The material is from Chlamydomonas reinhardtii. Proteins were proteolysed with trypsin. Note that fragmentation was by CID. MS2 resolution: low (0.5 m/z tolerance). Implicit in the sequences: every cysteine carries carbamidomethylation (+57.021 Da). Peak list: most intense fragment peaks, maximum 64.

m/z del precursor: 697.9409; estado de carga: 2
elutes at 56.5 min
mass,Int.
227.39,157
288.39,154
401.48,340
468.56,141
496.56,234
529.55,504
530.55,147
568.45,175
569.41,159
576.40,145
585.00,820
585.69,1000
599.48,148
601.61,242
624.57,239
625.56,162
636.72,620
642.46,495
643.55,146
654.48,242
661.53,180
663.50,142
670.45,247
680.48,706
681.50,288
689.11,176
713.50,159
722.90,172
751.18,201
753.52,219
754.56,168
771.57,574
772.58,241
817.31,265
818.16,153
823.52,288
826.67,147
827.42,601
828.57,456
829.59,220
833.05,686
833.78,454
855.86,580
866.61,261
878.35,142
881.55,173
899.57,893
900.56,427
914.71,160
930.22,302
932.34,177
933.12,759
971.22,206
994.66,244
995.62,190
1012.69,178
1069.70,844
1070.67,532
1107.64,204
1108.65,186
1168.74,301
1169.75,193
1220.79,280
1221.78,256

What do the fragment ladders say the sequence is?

Precursor: m/z 697.9409; charge: 2+; neutral mass: 1393.867 Da.

y series, read from the C-terminus, starting from water plus a proton (19.018):
y2 288.39: +269.37 = tentatively L/I + R, order unknown
y3 401.48: +113.09 = L/I
y4 529.55: +128.07 = K/Q
y5 642.46: +112.91 = L/I
y6 771.57: +129.11 = E
y7 899.57: +128.00 = K/Q
y8 1012.69: +113.12 = L/I
y9 1069.70: +57.01 = G
y10 1168.74: +99.04 = V
Final y -> MH+: 226.13 = tentatively E + P, or L/I + L/I, order unknown

Here is the b series, read from the N-terminus and starting from a proton (1.007):
b? 753.52: +752.51 = a gap, not read here
b? 866.61: +113.09 = L/I
b? 994.66: +128.05 = K/Q
b? 1107.64: +112.98 = L/I
b? 1220.79: +113.15 = L/I
Taking water and the last b ion from MH+ leaves 156.07 = R

From these steps alone: [226.13]VGL(K/Q)EL(K/Q)LLR. Each L may be isoleucine.

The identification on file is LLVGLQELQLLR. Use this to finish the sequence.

Gap 226.13 -> LL (226.168)
Its calculated mass is 1393.866 Da, and the precursor gives 1393.867.

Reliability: 0.99
Interpreted peaks:
288.39 y2
401.48 y3
529.55 y4
642.46 y5
771.57 y6
899.57 y7
1012.69 y8
1069.70 y9
1168.74 y10
585.00 y10^2+
753.52 b7
866.61 b8
994.66 b9
1107.64 b10
1220.79 b11
881.55 y7-H2O
624.57 b6 or y5-H2O
689.11 precursor-H2O^2+
530.55 y4 isotope
643.55 y5 isotope
772.58 y6 isotope
900.56 y7 isotope
1070.67 y9 isotope
1169.75 y10 isotope
1221.78 b11 isotope